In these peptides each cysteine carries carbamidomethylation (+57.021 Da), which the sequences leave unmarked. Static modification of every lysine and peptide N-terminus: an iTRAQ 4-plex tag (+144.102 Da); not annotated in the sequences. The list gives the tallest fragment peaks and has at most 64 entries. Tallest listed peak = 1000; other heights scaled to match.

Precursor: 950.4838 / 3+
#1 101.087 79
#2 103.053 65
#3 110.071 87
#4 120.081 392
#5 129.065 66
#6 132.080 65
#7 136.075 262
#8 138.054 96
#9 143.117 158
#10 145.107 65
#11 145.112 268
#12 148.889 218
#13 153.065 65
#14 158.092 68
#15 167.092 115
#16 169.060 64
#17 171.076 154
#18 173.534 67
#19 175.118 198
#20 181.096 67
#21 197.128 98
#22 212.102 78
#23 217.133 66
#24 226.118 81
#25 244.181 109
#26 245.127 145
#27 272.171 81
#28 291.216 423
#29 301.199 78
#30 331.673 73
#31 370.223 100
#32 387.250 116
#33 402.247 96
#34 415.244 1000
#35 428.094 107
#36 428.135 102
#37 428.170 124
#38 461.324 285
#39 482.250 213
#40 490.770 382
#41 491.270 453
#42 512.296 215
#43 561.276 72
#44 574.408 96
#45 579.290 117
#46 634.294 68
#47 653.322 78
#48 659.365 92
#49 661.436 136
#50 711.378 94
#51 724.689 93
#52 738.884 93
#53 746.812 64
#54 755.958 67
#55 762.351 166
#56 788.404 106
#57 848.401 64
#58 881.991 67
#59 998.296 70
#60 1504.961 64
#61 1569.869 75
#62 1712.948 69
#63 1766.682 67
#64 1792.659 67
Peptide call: VGNPFELDTQQGPQVDKEQFER [99%]
Bonds covered: 11 of 21; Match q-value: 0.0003; Protein: Aldehyde dehydrogenase X, mitochondrial (ALDH1B1, P30837); Protein positions: 348-369; Order not shown by the fragments: L7-Q11, G12-D16, K17-E18, F20-E21
Peak identities: b3 at 415.244 | y6^2+ 13C at 491.270 | imm F at 120.081 | y6^2+ at 490.770 | b4 at 512.296 | y6-NH3^2+ at 482.250 | y1 at 175.118 | y4 at 579.290 | a3 at 387.250 | b1 at 244.181 | b6 at 788.404 | y11^2+ at 738.884 | b5 at 659.365 | y3^2+ at 226.118 | b2 at 301.199 | y4-H2O at 561.276 | y1-NH3 at 158.092

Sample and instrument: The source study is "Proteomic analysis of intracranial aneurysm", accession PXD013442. Source organism: Homo sapiens. Sample details: material: brain vessel tissue; groups in itraq mix: control and three intracranial aneurysm subgroups (pooled). Proteolytic enzyme: trypsin. These are HCD spectra acquired on LTQ Orbitrap.